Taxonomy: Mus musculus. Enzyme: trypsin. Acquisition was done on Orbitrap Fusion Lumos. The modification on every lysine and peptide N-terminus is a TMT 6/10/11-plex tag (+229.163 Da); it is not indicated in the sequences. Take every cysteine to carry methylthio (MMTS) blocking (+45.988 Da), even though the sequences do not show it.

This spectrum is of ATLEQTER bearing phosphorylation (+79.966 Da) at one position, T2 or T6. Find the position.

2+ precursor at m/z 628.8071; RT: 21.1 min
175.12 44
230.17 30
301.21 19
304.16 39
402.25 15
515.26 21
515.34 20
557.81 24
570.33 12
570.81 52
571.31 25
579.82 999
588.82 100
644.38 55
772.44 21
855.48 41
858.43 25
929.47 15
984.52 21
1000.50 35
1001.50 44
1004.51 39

ion(s): b3 at 515.34, b4 at 644.38 and b5 at 772.44 | fits: T6 | does not fit: T2. The modification lies on T6, hence ATLEQT[Phospho]ER.

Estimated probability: 99%
Assigned peaks: prec-H3PO4²⁺ = 579.82 | b4 = 644.38 | y1 = 175.12 | b6-H3PO4 = 855.48 | y2 = 304.16 | tag ion = 230.17 | y7-H3PO4 = 858.43 | y4-H3PO4 = 515.26 | b5 = 772.44 | b7-H3PO4 = 984.52 | b3 = 515.34 | b1 = 301.21 | b2 = 402.25